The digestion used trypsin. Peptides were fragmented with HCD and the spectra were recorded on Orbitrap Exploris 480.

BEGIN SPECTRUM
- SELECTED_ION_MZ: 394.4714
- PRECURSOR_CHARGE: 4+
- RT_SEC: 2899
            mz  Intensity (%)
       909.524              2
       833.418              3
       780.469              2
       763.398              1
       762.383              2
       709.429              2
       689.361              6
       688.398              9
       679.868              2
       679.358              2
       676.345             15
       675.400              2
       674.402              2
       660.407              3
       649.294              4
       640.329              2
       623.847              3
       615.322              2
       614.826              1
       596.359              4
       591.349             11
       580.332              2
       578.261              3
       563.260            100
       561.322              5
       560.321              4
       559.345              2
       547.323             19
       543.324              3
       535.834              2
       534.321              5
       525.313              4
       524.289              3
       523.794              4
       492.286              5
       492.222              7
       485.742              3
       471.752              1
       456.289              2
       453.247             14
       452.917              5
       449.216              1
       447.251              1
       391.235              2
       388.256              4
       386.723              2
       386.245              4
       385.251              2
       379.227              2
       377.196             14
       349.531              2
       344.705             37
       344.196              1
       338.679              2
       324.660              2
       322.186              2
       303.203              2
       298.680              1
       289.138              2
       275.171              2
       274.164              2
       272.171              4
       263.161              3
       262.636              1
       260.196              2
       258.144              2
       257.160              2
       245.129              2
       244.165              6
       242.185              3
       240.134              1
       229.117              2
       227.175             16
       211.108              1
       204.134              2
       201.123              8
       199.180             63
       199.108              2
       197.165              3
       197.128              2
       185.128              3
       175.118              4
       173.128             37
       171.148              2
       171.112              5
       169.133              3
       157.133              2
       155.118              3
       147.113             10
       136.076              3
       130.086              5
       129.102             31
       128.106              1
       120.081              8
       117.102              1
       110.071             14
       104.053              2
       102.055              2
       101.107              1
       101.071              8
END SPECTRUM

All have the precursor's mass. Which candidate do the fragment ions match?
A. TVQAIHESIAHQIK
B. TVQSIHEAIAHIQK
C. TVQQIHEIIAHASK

B = TVQSIHEAIAHIQK. Matched ions (b and y): 10 for A, 15 for B and 3 for C.

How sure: firm
What each peak is: 173.128 = a2; 129.102 = y1-H2O; 110.071 = immonium H; 147.113 = y1; 101.071 = immonium Q; 201.123 = b2; 130.086 = y1-NH3; 525.313 = y4; 523.794 = y9++; 596.359 = y5; 388.256 = y3; 623.847 = y11++; 263.161 = y4++; 258.144 = y2-NH3; 275.171 = y2; 679.358 = y12-NH3++; 102.055 = immonium E; 909.524 = y8; 780.469 = y7; 349.531 = y9+++; 257.160 = y2-H2O; 580.332 = y10++; 709.429 = y6; 101.107 = immonium K; 298.680 = y5++